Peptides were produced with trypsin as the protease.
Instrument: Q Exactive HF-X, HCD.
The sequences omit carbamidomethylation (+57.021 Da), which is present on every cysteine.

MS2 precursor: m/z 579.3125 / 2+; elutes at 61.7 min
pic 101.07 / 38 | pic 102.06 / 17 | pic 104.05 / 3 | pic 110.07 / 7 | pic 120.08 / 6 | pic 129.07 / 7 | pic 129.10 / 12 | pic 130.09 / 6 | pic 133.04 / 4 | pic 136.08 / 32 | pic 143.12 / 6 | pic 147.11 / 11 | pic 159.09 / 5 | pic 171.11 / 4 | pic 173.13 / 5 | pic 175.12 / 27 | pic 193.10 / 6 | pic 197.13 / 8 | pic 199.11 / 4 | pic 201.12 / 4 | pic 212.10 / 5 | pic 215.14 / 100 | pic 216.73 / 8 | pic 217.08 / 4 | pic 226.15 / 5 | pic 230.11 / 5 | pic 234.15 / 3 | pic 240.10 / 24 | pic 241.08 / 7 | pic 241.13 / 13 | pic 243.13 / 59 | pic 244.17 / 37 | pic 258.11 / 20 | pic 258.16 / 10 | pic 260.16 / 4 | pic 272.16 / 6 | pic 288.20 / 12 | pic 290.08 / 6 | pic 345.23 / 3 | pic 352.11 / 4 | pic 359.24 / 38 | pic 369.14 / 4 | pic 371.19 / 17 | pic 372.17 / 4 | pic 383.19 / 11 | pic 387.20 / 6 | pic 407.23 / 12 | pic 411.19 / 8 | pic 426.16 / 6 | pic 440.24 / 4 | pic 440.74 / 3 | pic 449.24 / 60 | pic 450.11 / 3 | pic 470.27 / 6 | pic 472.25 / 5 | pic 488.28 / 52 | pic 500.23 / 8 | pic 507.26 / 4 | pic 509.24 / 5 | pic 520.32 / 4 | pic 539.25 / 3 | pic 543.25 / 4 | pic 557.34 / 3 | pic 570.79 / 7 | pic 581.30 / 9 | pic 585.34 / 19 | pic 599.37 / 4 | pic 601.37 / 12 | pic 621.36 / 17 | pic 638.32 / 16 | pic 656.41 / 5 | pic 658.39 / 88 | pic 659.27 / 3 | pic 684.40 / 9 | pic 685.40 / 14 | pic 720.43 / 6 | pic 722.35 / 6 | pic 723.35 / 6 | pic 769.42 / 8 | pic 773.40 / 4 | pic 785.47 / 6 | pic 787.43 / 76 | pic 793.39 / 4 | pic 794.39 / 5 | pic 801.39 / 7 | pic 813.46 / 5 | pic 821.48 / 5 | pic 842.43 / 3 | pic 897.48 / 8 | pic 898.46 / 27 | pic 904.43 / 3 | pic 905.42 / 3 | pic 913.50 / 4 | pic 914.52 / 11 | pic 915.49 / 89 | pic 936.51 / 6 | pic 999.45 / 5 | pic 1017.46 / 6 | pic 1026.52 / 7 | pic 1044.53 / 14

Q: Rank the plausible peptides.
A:
1. LEQEGLEALR (0.99)

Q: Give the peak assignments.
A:
  175.12 y1
  288.20 y2
  359.24 y3
  488.28 y4
  601.37 y5
  658.39 y6
  787.43 y7
  915.49 y8
  1044.53 y9
  243.13 b2
  371.19 b3
  500.23 b4
  470.27 y4-H2O
  769.42 y7-H2O
  897.48 y8-H2O
  898.46 y8-NH3
  449.24 y8-H2O 2+
  1026.52 y9-H2O
  539.25 b5-H2O
  215.14 a2
  143.12 int(GL-CO)
  171.11 int(GL)
  230.11 int(EQ-CO)
  240.10 int(EQ-H2O)
  258.11 int(EQ)
  101.07 Imm-Q
  102.06 Imm-E
Another precursor seems to contribute: TRPPEGYDTVTLYPK, 3+, precursor 579.63. Ions: y1 147.11, y2 244.17, b2 258.16, y3 407.23, y4 520.32, b5 581.30, y5 621.36, b6 638.32, y6 720.43, b7 801.39, y7 821.48, y8 936.51, b9 1017.46